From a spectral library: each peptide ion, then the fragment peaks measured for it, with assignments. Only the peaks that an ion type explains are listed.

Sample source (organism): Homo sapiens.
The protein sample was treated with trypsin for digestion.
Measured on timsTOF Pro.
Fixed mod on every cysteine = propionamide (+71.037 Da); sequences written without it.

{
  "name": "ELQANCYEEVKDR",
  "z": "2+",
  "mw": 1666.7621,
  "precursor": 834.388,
  "mz_array": [353.181, 360.135, 371.195, 418.242, 442.229, 517.304, 538.265, 556.761, 613.771, 646.349, 649.301, 649.802, 702.322, 704.811, 713.324, 730.319, 769.868, 775.396, 825.386, 825.887, 938.459, 1112.513, 1226.543, 1297.582, 1408.620],
  "intensity_array": [60, 95, 266, 336, 191, 208, 139, 100, 145, 399, 71, 80, 52, 166, 560, 176, 64, 221, 657, 999, 388, 86, 374, 439, 56],
  "ion": ["b3-H2O", "internal-ANC", "b3", "y3", "b4", "y4", "b5-H2O", "y8++", "y9++", "y5", "y10++", "y10++ M+1", "a6", "y11-NH3++", "y11++", "b6", "y12++", "y6", "parent-H2O++", "parent-NH3++", "y7", "y8", "y9", "y10", "y11-NH3"]
}
Posterior probability: 0.99